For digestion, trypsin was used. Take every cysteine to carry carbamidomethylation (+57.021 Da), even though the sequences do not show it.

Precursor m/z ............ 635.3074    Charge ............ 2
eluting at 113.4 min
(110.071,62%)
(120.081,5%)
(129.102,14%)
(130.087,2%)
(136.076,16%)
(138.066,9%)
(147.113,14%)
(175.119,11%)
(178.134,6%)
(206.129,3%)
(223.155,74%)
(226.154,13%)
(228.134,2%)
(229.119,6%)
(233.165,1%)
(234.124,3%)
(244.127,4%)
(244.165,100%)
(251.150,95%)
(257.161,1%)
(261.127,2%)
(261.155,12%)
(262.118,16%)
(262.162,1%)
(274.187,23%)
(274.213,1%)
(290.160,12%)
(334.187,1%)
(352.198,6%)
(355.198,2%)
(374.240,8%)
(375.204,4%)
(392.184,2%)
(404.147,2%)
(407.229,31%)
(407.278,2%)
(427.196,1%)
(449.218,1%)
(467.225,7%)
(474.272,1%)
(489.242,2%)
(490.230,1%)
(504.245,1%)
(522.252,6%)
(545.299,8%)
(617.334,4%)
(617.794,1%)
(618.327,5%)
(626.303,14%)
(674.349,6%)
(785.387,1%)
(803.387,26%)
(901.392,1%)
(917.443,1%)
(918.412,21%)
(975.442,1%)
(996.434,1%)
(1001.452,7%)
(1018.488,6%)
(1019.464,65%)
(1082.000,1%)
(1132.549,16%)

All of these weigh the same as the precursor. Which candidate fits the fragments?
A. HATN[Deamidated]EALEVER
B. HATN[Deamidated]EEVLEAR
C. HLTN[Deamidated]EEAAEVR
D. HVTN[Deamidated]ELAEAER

Choose C, HLTN[Deamidated]EEAAEVR.

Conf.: 0.99
What each peak is:
imm(H)	110.071
y1	175.119
a2	223.155
int(EV)	229.119
b2	251.150
y2-NH3	257.161
y2	274.187
b3-H2O	334.187
b3	352.198
b4-H2O	449.218
b4	467.225
y4	474.272
y5	545.299
precursor-H2O(2+)	626.303
y6	674.349
y7-H2O	785.387
y7	803.387
y8-NH3	901.392
y8	918.412
b9	996.434
y9-H2O	1001.452
y9	1019.464
y10	1132.549